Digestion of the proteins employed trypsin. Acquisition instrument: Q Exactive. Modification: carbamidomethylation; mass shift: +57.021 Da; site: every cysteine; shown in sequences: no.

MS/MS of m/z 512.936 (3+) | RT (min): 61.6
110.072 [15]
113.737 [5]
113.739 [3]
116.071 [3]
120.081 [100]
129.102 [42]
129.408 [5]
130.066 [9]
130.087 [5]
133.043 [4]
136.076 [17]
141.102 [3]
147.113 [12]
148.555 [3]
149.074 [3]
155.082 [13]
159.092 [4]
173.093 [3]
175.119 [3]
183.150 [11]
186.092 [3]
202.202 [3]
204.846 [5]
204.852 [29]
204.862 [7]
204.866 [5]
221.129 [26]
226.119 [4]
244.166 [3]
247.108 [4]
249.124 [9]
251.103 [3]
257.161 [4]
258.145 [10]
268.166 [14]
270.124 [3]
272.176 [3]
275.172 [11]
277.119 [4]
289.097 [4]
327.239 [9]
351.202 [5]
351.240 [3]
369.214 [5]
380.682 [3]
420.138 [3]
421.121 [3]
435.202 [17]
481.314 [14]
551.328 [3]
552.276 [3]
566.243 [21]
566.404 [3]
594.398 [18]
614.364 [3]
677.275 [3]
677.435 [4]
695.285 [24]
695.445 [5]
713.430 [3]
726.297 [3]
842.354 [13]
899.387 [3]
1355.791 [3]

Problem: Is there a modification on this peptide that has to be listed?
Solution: No, none.

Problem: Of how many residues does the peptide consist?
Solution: Length: 13 residues.

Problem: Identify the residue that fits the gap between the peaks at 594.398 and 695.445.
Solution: The gap is 101.047, which matches threonine (T), residue mass 101.048.

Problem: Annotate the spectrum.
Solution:
147.11 y1 +K
275.17 y2 +Q
435.20 y3 +C
566.24 y4 +M
695.29 y5 +E
842.35 y6 +F
327.24 b3 +KVV
481.31 b5 +PG
594.40 b6 +L
695.45 b7 +T
129.10 y1-H2O
130.09 y1-NH3
257.16 y2-H2O
258.15 y2-NH3
677.28 y5-H2O
677.44 b7-H2O
566.40 a6
155.08 int. PG
221.13 int. TF-CO
249.12 int. TF
268.17 int. PGL
277.12 int. FE
289.10 int. CQ
369.21 int. PGLT
420.14 int. MCQ
421.12 int. EMC
120.08 imm(F)
133.04 imm(C(cam))

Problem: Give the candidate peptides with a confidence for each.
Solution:
1) KVVPGLTFEMCQK: 0.99